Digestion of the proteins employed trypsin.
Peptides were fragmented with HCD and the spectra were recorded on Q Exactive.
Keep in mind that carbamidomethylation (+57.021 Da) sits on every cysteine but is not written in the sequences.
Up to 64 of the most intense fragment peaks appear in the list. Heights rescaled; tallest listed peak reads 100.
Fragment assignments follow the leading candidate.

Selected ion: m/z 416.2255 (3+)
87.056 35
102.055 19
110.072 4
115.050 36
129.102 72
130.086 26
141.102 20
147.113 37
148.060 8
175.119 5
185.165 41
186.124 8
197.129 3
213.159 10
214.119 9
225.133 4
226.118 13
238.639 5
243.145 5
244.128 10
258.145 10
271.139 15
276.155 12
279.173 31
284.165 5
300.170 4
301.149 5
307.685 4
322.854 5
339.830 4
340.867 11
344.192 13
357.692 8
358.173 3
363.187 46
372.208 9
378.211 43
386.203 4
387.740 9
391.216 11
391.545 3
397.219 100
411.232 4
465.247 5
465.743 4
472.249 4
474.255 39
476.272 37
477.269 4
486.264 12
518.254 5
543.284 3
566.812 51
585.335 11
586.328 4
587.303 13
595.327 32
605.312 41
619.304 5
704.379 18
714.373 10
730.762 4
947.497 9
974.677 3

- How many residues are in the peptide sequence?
  10 amino acid residues.

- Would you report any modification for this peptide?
  Yes, a diglycine remnant of ubiquitin on K2.

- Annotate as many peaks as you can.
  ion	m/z
y1 +K	147.113
y2 +E	276.155
y3 +S	363.187
y4 +I	476.272
y4^2	238.639
y5 +E	605.312
y6 +V	704.379
y8 +DK	947.497
y8^2	474.255
y9^2 +K(gg)	595.327
y9^3	397.219
b2 +GK(gg)	300.170
b4 +DK	543.284
b6^2 +VE	386.203
b8^2 +IS	486.264
y1-H2O	129.102
y1-NH3	130.086
y2-H2O	258.145
y5-H2O	587.303
y8-H2O^2	465.247
y8-NH3^2	465.743
y9-H2O^2	586.328
internal K(gg)DKV	585.335
imm. E	102.055

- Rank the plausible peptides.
  GK(gg)DKVEISEK, 0.85 / GKDK(gg)VEISEK, 0.15